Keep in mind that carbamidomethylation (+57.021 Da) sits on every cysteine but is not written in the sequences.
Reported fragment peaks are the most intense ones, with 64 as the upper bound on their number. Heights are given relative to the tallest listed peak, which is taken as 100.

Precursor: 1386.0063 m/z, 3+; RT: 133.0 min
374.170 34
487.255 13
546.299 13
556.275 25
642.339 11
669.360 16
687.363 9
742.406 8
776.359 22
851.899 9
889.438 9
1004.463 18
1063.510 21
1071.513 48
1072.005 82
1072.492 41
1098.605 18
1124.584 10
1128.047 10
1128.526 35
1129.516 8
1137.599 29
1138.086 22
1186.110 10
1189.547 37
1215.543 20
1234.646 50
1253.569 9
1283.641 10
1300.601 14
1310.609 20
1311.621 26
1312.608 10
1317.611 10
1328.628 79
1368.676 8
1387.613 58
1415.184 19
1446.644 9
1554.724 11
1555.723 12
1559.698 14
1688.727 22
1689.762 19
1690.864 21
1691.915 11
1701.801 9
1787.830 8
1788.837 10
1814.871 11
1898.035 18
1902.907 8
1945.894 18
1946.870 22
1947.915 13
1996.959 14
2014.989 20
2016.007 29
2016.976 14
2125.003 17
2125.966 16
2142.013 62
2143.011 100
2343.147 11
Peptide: DLDQDGDKQLSLPEFISLPVGTVENQQGQDIDDNWVK
Probability: 99%
Modifications: none
Matched intensity: 65%
Cleavages seen: 18 of 36
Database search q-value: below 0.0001
Precursor neutral mass: 4154.997 Da
Order not fixed by the main ion series: D1-L10, P13-E14, P19-V20, G21-T22, N25-Q26, G28-Q29, N34-K37
Fragment assignments:
mz,ion
546.299,y4
776.359,y6
889.438,y7
1004.463,y8
1189.547,y10
1317.611,y11
1559.698,y13
1688.727,y14
1787.830,y15
1945.894,y17
2142.013,y19
1071.513,y19(2+)
1128.047,y20(2+)
1128.526,b10
1215.543,b11
1328.628,b12
1554.724,b14
1701.801,b15
1814.871,b16
2014.989,b18
1234.646,b23(2+)
1300.601,y11-NH3
2125.003,y19-NH3
1690.864,y30-NH3(2+)
1310.609,b12-H2O
1311.621,b12-NH3
1996.959,b18-H2O
374.170,internal PEF
487.255,internal LPEF
1072.005,y19(2+) isotope
1555.723,b14 isotope
1788.837,y15 isotope
2016.007,b18 isotope
2143.011,y19 isotope

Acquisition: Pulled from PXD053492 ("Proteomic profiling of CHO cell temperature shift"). Sample organism: Cricetulus griseus. The sample: strain: CHO-K1 (monoclonal antibody producing); material: cells; medium: SFM-II; treatment: temperature shift to 31 °C. Digestion was done with trypsin. Spectra from Orbitrap Eclipse, fragmentation method HCD.